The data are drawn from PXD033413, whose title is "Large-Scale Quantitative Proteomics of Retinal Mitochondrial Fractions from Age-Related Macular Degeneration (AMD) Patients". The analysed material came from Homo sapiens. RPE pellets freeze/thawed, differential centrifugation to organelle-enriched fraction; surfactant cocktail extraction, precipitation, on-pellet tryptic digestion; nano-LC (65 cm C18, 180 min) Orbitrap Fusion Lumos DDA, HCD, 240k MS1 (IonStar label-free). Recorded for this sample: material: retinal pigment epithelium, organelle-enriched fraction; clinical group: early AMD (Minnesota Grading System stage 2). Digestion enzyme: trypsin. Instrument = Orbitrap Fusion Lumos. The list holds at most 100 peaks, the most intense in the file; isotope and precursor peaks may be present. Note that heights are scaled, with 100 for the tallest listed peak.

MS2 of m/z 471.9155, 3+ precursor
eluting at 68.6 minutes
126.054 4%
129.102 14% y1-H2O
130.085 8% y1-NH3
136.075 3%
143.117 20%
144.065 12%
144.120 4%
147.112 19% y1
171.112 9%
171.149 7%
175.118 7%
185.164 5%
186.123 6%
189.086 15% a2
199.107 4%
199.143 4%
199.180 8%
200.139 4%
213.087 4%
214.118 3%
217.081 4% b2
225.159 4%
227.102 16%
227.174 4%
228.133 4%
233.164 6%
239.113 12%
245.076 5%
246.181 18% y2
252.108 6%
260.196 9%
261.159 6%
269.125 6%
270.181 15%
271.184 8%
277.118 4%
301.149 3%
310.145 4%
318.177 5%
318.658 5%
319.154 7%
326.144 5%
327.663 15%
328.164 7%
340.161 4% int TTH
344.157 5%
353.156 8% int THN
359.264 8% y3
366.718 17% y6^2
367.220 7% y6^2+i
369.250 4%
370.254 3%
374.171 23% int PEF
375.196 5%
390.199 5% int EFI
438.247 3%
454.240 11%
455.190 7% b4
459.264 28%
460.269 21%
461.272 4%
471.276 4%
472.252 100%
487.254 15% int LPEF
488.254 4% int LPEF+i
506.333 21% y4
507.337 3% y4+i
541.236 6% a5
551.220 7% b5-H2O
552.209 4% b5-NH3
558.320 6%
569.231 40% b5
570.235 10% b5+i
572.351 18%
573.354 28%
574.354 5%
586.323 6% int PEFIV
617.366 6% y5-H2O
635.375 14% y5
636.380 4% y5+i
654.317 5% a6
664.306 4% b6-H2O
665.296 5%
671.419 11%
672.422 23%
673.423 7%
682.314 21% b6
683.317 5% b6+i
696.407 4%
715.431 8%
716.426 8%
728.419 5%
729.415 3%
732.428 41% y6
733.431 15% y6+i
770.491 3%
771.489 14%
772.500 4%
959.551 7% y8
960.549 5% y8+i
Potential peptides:
1) DTTHNLPEFIVK [secure]
Chemical formula: C64H100N16O20; Calculated mass: 1412.7300 Da; Bonds covered: 9 of 11; From protein: Plexin-B2 (PLXNB2, O15031); Taxon: Homo sapiens; Stretches of unproven order: D1-T2, T3-H4
Apparently also in the isolation window: GIVVLGINR/2 at m/z 470.80, with b2 171.11, y1 175.12, b3 270.18, b4 369.25, y4 459.26, y5 572.35, y6 671.42, y7 770.49